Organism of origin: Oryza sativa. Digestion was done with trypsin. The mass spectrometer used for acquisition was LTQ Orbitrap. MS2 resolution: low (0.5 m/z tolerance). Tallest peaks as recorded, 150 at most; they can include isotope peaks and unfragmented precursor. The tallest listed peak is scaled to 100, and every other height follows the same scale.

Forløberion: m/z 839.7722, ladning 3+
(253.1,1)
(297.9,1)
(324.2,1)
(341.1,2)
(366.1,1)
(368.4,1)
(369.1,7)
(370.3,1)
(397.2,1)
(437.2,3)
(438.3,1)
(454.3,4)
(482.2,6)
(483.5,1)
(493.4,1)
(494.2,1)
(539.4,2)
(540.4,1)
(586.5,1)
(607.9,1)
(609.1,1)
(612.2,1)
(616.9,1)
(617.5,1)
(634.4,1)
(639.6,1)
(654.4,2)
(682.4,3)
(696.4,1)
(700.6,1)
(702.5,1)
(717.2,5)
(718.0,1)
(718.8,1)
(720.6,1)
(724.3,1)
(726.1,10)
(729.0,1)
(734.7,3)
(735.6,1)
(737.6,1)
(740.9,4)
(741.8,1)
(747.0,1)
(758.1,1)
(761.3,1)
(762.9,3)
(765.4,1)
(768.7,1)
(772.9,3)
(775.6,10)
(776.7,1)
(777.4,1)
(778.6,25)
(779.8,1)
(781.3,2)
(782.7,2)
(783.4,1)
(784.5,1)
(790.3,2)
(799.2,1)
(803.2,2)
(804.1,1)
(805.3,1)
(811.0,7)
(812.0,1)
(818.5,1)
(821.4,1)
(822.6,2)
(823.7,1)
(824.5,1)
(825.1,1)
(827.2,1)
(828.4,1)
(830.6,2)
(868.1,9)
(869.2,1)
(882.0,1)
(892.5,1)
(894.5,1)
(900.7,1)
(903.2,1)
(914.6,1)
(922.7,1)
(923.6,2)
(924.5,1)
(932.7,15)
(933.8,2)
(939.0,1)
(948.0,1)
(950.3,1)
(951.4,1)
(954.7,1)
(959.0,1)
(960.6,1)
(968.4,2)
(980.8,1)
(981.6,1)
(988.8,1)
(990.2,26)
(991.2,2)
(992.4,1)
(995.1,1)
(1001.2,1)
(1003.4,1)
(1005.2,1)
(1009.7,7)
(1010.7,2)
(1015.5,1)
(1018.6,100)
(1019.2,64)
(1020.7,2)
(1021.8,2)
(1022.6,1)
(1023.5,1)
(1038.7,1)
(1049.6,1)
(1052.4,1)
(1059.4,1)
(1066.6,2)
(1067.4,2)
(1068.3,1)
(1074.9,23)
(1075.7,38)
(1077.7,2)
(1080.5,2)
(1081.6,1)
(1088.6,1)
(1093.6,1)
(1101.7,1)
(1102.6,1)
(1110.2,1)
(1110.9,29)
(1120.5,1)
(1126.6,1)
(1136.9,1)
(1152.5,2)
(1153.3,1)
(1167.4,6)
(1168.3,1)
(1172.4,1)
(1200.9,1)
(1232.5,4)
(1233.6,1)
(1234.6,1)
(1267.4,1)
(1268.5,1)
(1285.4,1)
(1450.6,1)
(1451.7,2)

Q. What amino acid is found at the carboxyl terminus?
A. K = lysine.

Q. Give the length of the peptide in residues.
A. 25 residues long.

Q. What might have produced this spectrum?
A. LALALGDENAVSMPVAAASNEAFKK [confident]

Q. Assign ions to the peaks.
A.
a4: 341.1
b4: 369.1
b4 M+1: 370.3
a5: 454.3
b5: 482.2
y13++: 682.4
y14++: 726.1
y22+++: 740.9
y15++: 775.6
y23+++: 778.6
y16++: 811.0
y17++: 868.1
y18++: 932.7
b10: 968.4
y19++: 990.2
y20++: 1018.6
y21++: 1074.9
y22++: 1110.9
y23++: 1167.4
y12: 1232.5
y12 M+1: 1233.6

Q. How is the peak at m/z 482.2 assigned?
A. Assignment for m/z 482.2: b5, i.e. the first 5 residues (LALAL), charge 1+.

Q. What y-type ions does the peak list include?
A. y12, y13, y14, y15, y16, y17, y18, y19, y20, y21, y22 and y23.

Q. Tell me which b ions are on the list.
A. b4, b5 and b10.

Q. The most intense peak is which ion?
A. m/z 1018.6 is due to y20++, that is, the last 20 residues (GDENAVSMPVAAASNEAFKK), charge 2+.